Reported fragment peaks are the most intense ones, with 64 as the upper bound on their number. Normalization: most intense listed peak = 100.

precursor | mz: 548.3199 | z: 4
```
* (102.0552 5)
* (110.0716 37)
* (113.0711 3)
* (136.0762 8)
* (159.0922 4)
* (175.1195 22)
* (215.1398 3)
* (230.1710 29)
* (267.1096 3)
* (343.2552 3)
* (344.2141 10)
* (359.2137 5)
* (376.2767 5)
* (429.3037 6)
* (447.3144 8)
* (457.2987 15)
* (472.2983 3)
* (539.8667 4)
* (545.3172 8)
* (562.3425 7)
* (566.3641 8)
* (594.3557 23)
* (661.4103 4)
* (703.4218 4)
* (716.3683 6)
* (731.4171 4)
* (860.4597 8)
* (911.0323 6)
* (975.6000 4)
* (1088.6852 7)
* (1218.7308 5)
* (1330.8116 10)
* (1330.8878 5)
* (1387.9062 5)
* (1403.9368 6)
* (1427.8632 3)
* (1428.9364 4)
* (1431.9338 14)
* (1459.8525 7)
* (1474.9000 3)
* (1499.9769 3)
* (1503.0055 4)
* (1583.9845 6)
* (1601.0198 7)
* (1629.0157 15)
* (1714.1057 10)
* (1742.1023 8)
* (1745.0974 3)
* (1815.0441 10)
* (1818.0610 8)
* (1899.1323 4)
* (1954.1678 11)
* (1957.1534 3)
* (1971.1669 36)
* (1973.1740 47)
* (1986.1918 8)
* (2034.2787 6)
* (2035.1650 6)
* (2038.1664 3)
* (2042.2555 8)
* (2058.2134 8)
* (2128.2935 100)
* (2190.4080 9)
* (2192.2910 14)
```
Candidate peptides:
1. (+229.16)-NLHHELELGVVMGK(+229.16)R, very high, 99%
Modifications: a TMT 6/10/11-plex tag on the N-terminus and a TMT 6/10/11-plex tag on K14
Calculated monoisotopic mass: 2189.2509 Da
Precursor error: -0.2 ppm
Bond coverage: 8 of 14
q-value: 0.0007
Peaks accounted for: 102.06 -> imm E | 110.07 -> imm H | 175.12 -> y1 | 230.17 -> whole tag | 344.21 -> b1 | 429.30 -> a2 | 457.30 -> b2 | 566.36 -> a3 | 594.36 -> b3 | 703.42 -> a4 | 731.42 -> b4 | 860.46 -> b5 | 975.60 -> y7 | 1088.69 -> y8 | 1330.81 -> y10 | 1459.85 -> y11

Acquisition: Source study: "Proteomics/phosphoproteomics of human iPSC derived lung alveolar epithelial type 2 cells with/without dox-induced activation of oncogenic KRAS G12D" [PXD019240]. Derived from Homo sapiens. The sample: strain: iPSC line with NKX2-1 GFP and SFTPC tdTomato reporters; material: iPSC-derived alveolar epithelial type 2 cells; genotype: doxycycline-inducible KRAS G12D in AAVS1; extract: whole proteome; tmt mix: doxycycline vs vehicle. Digest: trypsin. MS instrument: Q Exactive HF-X. Fragments with a clear isotope pattern were recalculated as singly charged ions.